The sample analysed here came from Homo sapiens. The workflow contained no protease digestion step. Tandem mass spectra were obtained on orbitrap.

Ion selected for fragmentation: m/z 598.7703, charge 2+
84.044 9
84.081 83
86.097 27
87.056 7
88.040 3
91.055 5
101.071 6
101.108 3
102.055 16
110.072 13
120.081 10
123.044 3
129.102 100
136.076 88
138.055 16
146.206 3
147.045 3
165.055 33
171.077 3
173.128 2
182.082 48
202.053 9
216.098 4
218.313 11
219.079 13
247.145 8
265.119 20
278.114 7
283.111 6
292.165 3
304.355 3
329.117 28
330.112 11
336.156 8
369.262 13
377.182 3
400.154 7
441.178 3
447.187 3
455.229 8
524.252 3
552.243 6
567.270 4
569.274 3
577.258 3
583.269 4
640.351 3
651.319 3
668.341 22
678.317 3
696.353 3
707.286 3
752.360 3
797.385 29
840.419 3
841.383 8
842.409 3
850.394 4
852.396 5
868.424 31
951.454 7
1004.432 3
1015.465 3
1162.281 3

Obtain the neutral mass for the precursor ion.
(m/z − 1.00728) × 2 = 1195.526 Da.

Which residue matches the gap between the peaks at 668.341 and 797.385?
It works out to 129.044, which fits glutamate (E) (residue mass 129.043).

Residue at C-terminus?
Y = tyrosine.

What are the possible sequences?
* KYYNVEAM[+15.9949]Y, 0.99

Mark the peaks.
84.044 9 imm(E-H2O)
84.081 83 imm(K-NH3)
86.097 27 ?
87.056 7 imm(N)
88.040 3 ?
91.055 5 ?
101.071 6 ?
101.108 3 a1+
102.055 16 imm(E)
110.072 13 ?
120.081 10 ?
123.044 3 ?
129.102 100 ?
136.076 88 imm(Y)
138.055 16 ?
146.206 3 ?
147.045 3 ?
165.055 33 ?
171.077 3 ?
173.128 2 ?
182.082 48 y1+
202.053 9 ?
216.098 4 ?
218.313 11 ?
219.079 13 ?
247.145 8 ?
265.119 20 y2-CH4SO+
278.114 7 ?
283.111 6 ?
292.165 3 b2+
304.355 3 ?
329.117 28 y2+
330.112 11 ?
336.156 8 y3-CH4SO+
369.262 13 ?
377.182 3 internal YNV
400.154 7 y3+
441.178 3 internal YYN
447.187 3 ?
455.229 8 b3+
524.252 3 ?
552.243 6 b4-NH3+
567.270 4 ?
569.274 3 b4+
577.258 3 ?
583.269 4 ?
640.351 3 a5+
651.319 3 b5-NH3+
668.341 22 b5+
678.317 3 ?
696.353 3 ?
707.286 3 ?
752.360 3 ?
797.385 29 b6+
840.419 3 ?
841.383 8 ?
842.409 3 ?
850.394 4 ?
852.396 5 ?
868.424 31 b7+
951.454 7 b8-CH4SO+
1004.432 3 y8-CH4SO+
1015.465 3 b8+
1162.281 3 ?

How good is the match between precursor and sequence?
Error in ppm: +3.4 (calculated m/z 598.7683).

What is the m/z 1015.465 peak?
Peak at m/z 1015.465, assigned b8+: the first 8 residues (KYYNVEAM), charge 1+.

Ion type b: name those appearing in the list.
b2, b3, b4, b5, b6, b7 and b8.

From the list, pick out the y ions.
y1, y2 and y3.